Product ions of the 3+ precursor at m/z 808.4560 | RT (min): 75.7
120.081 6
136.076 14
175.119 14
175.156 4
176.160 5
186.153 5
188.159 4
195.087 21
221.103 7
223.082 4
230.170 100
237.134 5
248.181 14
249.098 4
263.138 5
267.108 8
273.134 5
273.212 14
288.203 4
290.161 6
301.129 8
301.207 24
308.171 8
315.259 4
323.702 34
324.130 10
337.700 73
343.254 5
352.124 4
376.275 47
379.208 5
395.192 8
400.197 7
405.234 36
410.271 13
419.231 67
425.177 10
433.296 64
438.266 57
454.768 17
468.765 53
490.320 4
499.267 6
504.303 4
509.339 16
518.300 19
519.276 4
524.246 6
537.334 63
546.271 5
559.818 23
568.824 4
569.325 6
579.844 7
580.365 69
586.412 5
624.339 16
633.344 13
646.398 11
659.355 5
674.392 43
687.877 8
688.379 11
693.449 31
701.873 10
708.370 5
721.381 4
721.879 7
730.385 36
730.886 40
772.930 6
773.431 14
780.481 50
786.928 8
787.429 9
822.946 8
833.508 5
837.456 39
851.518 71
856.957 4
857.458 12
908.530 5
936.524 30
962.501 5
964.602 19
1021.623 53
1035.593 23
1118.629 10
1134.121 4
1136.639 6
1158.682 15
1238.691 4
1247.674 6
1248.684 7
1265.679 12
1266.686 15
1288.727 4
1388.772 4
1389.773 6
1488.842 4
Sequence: [TMT6plex]-AHVHYVVTEHGIASLFGK[TMT6plex]
Probability: 99%
Chemical formula: C107[13C]8H177N27[15N]2O28; Calculated mass: 2422.3527 Da; Share of listed intensity explained: 83%; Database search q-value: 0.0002; Protein's organism: Drosophila melanogaster; Measured neutral mass: 2422.346 Da; Order taken from the database: none
Annotation: 120.081 imm F, 136.076 imm Y, 195.087 internal HG, 230.170 cleaved tag, 237.134 internal HV, 249.098 internal EH-H2O, 263.138 internal YV, 267.108 internal EH, 273.134 internal HY-CO, 273.212 a1, 301.129 internal HY, 301.207 b1, 308.171 internal HGI, 324.130 internal EHG, 337.700 b4^2, 376.275 y1, 379.208 internal HGIA, 400.197 internal VHY, 410.271 a2, 419.231 b5^2, 425.177 internal TEHG, 433.296 y2, 438.266 b2, 468.765 b6^2, 499.267 internal VHYV, 509.339 a3, 518.300 b7^2, 537.334 b3, 559.818 b8-H2O^2, 568.824 b8^2, 569.325 b8^2 M+1, 579.844 y9^2, 580.365 y3, 624.339 b9-H2O^2, 633.344 b9^2, 646.398 a4, 674.392 b4, 693.449 y4, 701.873 b10^2, 721.381 b11-H2O^2, 721.879 b11-H2O^2 M+1, 730.385 b11^2, 730.886 b11^2 M+1, 780.481 y5, 786.928 b12^2, 787.429 b12^2 M+1, 833.508 y6-H2O, 837.456 b5, 851.518 y6, 856.957 b14-H2O^2, 908.530 a6, 936.524 b6, 964.602 y7, 1021.623 y8, 1035.593 b7, 1118.629 b8-H2O, 1136.639 b8, 1158.682 y9, 1247.674 b9-H2O, 1248.684 b9-H2O M+1, 1265.679 b9, 1266.686 b9 M+1, 1388.772 y11, 1389.773 y11 M+1

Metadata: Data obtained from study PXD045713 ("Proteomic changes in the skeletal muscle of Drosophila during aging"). organism=Drosophila melanogaster. The sample: run type: fraction series; strain: w1118; material: thorax (skeletal muscle), male; mixed conditions: age 1 week and 8 weeks; fraction: 10. The peptides come from proteins digested with trypsin. Instrument: Orbitrap Fusion, HCD.